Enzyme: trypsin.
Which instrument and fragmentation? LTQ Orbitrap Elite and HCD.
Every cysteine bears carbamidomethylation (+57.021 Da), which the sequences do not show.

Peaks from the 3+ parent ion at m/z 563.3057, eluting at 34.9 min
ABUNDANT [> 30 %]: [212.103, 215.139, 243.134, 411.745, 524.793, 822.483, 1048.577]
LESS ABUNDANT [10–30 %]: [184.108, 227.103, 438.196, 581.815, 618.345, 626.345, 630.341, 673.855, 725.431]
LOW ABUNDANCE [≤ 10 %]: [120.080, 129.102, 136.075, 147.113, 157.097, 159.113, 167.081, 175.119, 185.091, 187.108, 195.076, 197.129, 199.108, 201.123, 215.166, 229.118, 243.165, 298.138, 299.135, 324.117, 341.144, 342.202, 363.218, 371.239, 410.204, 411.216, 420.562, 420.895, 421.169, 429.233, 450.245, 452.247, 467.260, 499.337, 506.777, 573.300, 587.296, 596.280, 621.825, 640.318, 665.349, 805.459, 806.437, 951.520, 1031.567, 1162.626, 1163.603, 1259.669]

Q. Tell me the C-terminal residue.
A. It is arginine (R).

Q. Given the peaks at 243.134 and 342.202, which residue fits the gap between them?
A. Observed 99.068, residue mass 99.068, matched to valine (V).

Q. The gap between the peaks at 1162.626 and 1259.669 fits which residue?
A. Observed difference: 97.043. Matching residue: proline (P). Residue mass: 97.053.

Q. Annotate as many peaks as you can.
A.
175.119 → y1
371.239 → y3
499.337 → y4
725.431 → y6
363.218 → y6^2
822.483 → y7
411.745 → y7^2
951.520 → y8
1048.577 → y9
524.793 → y9^2
1162.626 → y10
581.815 → y10^2
1259.669 → y11
630.341 → y11^2
673.855 → y12^2
243.134 → b2
342.202 → b3
429.233 → b4
805.459 → y7-NH3
467.260 → y8-H2O^2
573.300 → y10-NH3^2
621.825 → y11-NH3^2
665.349 → y12-NH3^2
215.139 → a2
157.097 → int SP-CO
159.113 → int VS-CO
167.081 → int SP-H2O
184.108 → int PN-CO
185.091 → int SP
187.108 → int VS
197.129 → int PV
199.108 → int PE-CO
201.123 → int EV-CO
212.103 → int PN
227.103 → int PE
229.118 → int EV
299.135 → int SPN
341.144 → int NPE
438.196 → int PNPE
452.247 → int PPEK

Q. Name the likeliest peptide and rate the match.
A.
1. LEVSPNPEPPEKPVR (0.99)

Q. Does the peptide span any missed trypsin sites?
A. No.